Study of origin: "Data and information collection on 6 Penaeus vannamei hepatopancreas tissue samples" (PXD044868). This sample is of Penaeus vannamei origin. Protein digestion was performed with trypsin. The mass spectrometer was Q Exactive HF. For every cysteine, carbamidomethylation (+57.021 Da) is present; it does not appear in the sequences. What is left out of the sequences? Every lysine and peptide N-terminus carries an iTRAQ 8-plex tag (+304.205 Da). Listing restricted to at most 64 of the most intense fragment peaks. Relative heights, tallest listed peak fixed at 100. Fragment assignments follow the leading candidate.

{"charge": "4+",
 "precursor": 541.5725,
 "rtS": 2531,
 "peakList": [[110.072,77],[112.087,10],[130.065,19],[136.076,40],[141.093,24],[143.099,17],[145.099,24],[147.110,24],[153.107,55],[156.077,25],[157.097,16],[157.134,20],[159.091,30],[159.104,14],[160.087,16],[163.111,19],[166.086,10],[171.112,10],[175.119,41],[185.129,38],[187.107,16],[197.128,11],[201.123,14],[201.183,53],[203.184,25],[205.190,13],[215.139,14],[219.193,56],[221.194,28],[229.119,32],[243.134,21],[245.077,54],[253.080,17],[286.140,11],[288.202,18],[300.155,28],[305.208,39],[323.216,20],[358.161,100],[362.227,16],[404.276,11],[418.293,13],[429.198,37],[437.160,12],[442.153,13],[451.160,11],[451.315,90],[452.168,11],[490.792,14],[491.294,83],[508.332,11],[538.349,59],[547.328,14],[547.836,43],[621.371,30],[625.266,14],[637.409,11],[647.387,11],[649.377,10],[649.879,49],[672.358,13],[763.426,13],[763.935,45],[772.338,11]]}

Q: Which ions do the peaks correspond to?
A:
m/z 286.140: int GID
m/z 358.161: int EDI
m/z 451.315: y1+
m/z 491.294: b3++
m/z 538.349: y2+
m/z 547.836: b4++
m/z 621.371: b5++
m/z 637.409: y3+
m/z 649.879: b6++
m/z 763.935: b8++

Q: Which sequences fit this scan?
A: KEDIFGIDVSK
Match confidence: almost certain, 99%